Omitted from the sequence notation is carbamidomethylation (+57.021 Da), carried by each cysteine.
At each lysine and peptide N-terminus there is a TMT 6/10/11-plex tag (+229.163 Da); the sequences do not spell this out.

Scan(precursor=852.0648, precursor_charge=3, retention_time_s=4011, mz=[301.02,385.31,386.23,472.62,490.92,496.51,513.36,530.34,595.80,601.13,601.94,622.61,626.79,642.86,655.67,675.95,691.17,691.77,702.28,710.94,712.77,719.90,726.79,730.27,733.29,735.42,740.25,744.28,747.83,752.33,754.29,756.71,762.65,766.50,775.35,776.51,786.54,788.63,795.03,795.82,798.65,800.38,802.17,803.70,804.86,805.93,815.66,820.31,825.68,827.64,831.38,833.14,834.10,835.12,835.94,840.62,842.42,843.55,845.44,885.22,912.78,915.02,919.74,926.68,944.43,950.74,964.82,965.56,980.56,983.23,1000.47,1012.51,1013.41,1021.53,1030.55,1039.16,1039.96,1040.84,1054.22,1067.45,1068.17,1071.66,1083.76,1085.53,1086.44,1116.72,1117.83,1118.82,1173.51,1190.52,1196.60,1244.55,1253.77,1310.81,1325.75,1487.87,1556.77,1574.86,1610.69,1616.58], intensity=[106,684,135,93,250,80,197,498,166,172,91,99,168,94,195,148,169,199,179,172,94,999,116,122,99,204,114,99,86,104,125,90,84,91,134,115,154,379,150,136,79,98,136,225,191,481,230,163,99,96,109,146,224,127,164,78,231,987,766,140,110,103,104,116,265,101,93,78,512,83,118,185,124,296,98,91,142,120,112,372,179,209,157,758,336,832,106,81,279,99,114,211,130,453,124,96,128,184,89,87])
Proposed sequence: AGGDAEDVGDGAGGESHGCLQPIR, 99%
Mods: only the fixed ones
Formula: C100[13C]4H165N32[15N]O40S
Calculated monoisotopic mass: 2553.1717 Da
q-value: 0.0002
Species: Paratrimastix pyriformis
Measured neutral mass: 2553.173 Da
Assigned peaks: [(385.31, "y3"), (513.36, "y4"), (786.54, "y6"), (843.55, "y7"), (980.56, "y8"), (490.92, "y8²⁺"), (1067.45, "y9"), (1196.60, "y10"), (1253.77, "y11"), (1310.81, "y12"), (691.77, "y13²⁺"), (719.90, "y14²⁺"), (1610.69, "y16"), (805.93, "y16²⁺"), (733.29, "y22³⁺"), (752.33, "y23³⁺"), (530.34, "b4"), (730.27, "b6"), (845.44, "b7"), (944.43, "b8"), (1116.72, "b10"), (1173.51, "b11"), (1244.55, "b12"), (1487.87, "b15"), (744.28, "b15²⁺"), (1574.86, "b16"), (885.22, "b18²⁺"), (1021.53, "b20²⁺"), (1085.53, "b21²⁺"), (1190.52, "b23²⁺"), (386.23, "y3 M+1"), (1117.83, "b10 M+1")]

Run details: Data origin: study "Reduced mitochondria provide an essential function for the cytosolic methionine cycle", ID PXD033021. Derived from Paratrimastix pyriformis. Recorded for this sample: material: cells; tmt channels: differential centrifugation subcellular fractions (LOPIT). Proteins were proteolysed with trypsin. Acquired on Orbitrap Fusion with CID. Fragments were measured at unit resolution, so match them within 0.5 m/z.